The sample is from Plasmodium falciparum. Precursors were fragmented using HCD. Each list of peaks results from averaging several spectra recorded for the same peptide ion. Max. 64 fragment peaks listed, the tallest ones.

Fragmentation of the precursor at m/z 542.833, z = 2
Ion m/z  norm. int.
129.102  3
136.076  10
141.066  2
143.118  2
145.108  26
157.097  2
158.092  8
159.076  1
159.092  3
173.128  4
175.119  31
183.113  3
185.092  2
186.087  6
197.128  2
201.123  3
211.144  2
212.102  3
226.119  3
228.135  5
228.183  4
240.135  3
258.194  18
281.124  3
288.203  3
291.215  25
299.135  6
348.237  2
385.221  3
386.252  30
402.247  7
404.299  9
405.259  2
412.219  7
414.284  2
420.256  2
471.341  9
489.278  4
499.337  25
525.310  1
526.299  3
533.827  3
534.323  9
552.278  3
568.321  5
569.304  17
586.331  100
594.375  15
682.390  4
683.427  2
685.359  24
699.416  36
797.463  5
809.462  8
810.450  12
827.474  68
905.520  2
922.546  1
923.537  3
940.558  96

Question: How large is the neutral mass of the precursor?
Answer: First m/z − 1.00728, then × 2: 1083.651 Da.

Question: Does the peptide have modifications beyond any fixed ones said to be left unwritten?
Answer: The answer is yes: an iTRAQ 4-plex tag on the N-terminus.

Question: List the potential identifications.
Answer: (itraq4)-LQLPSNLR
Confidence: confident

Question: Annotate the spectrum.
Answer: 145.11 (cleaved tag); 157.10 (int(PS-CO)); 158.09 (y(1)-NH3); 175.12 (y(1)); 185.09 (int(PS)); 211.14 (int(LP)); 228.14 (int(NL)); 258.19 (b(1)); 281.12 (int(PSN-H2O)); 288.20 (y(2)); 299.14 (int(PSN)); 385.22 (y(3)-NH3); 386.25 (b(2)); 402.25 (y(3)); 412.22 (int(LPSN)); 471.34 (a(3)); 489.28 (y(4)); 499.34 (b(3)); 533.83 (prec-H2O^2+); 534.32 (prec-NH3^2+); 568.32 (y(5)-H2O); 569.30 (y(5)-NH3); 586.33 (y(5)); 682.39 (y(6)-NH3); 683.43 (b(5)); 699.42 (y(6)); 797.46 (b(6)); 809.46 (y(7)-H2O); 810.45 (y(7)-NH3); 827.47 (y(7))